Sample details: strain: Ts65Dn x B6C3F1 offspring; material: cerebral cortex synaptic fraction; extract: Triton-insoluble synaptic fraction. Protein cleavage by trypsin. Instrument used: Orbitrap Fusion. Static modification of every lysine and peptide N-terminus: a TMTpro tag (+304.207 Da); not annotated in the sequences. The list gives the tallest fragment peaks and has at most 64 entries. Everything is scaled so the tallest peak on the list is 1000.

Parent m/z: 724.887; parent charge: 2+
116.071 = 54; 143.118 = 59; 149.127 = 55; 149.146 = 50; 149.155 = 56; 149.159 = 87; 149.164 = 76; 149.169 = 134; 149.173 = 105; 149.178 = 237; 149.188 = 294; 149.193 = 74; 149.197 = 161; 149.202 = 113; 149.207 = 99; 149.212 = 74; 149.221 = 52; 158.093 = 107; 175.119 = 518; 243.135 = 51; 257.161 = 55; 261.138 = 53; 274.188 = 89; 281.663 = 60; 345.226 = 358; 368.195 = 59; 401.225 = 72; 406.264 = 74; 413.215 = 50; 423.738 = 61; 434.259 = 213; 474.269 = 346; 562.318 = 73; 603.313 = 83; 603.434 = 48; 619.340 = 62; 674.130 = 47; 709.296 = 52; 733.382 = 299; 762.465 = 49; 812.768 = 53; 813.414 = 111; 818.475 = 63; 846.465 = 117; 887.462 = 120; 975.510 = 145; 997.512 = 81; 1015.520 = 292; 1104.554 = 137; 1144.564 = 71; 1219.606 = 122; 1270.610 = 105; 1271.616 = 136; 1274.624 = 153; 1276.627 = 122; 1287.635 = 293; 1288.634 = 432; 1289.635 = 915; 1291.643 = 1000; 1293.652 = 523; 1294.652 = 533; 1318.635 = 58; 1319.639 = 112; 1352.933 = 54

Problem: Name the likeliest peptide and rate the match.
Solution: EQGNIEEAVR (very strong)

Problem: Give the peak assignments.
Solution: 175.119 is y1; 345.226 is y3; 474.269 is y4; 733.382 is b4; 1015.520 is y9; 434.259 is b1; 975.510 is b6; 1104.554 is b7; 887.462 is y8; 846.465 is b5; 813.414 is y7-NH3; 158.093 is y1-NH3; 274.188 is y2; 603.313 is y5; 997.512 is y9-H2O; 406.264 is a1; 562.318 is b2; 818.475 is a5; 619.340 is b3; 257.161 is y2-NH3; 413.215 is int QGNI

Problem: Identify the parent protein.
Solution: UDP-N-acetylglucosamine--peptide N-acetylglucosaminyltransferase 110 kDa subunit (Ogt, Q8CGY8), residues 339 to 348.

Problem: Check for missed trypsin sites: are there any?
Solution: None were missed.

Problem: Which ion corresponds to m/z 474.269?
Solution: m/z 474.269 is labelled y4, which refers to the last 4 residues (EAVR), charge 1+.

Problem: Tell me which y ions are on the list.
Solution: y1, y2, y3, y4, y5, y8 and y9.